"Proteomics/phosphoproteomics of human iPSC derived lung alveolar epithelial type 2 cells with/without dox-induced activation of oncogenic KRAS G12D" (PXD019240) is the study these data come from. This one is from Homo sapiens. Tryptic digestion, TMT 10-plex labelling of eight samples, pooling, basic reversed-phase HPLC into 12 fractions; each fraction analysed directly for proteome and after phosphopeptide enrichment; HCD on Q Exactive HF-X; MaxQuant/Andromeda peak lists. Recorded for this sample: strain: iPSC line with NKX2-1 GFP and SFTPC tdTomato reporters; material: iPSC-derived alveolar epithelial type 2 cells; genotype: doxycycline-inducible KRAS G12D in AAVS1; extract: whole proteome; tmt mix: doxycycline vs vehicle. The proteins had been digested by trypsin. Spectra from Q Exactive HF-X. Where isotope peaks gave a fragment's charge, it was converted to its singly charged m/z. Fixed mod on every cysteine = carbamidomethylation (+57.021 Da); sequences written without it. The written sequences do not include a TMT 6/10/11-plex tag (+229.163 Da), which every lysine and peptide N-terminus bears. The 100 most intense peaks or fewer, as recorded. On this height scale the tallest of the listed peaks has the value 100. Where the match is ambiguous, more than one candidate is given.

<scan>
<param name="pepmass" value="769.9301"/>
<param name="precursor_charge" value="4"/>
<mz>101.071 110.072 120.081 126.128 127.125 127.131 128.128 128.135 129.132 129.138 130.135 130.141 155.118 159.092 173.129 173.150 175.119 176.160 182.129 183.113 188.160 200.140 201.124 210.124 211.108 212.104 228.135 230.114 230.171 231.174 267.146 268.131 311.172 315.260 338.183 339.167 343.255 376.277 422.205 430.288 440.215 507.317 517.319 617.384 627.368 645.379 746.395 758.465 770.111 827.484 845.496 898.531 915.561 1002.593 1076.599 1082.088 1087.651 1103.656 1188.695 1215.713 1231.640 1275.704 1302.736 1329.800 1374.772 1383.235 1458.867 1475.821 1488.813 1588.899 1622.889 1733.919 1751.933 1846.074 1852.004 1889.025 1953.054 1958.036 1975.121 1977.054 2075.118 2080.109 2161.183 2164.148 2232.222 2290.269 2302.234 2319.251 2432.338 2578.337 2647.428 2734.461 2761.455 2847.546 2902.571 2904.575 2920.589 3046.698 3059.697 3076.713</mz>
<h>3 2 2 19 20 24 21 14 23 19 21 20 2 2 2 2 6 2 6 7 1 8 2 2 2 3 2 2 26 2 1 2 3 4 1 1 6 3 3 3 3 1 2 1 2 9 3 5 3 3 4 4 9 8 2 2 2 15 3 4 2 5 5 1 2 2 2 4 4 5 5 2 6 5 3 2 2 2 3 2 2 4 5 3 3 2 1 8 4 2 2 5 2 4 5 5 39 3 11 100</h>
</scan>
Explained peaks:
y1 +R 175.119
y7 915.561
y8 +S 1002.593
y10 +SV 1188.695
y11 +N 1302.736
y12 +W 1488.813
y13 +K 1846.074
y14 +E 1975.121
y16 +GE 2161.183
y17 +A 2232.222
y18 +S 2319.251
y19 +I 2432.338
y21 +SQ 2647.428
y22 +S 2734.461
b1 +L 343.255
b2 +S 430.288
b3 +S 517.319
b4 +Q 645.379
b5 +I 758.465
b6 +S 845.496
b10 1231.640
b11 +K 1588.899
b13 +WN 1889.025
b15 +SV 2075.118
b22 2902.571
y18-NH3 2302.234
b4-H2O 627.368
b6-H2O 827.484
b14-H2O 1958.036
a1 315.260
a4 617.384
p 3076.713
int(ASA-H2O) 212.104
int(ASA) 230.114
imm Q 101.071
imm W 159.092
cleaved tag 230.171
reporter ion 126.128
reporter ion 127.125
reporter ion 127.131
reporter ion 128.128
reporter ion 128.135
reporter ion 129.132
reporter ion 129.138
reporter ion 130.135
reporter ion 130.141
cleaved tag isotope 231.174
First choice: LSSQISAGEEKWNSVSPASAGKR, very high
Mods: only the fixed ones
Calculated mass: 3075.6921 Da
Share of listed intensity explained: 69%
Bonds covered: 15 of 22
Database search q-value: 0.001
Taxon: Homo sapiens
Order taken from the database: G8-E9, S14-V15, P17-K22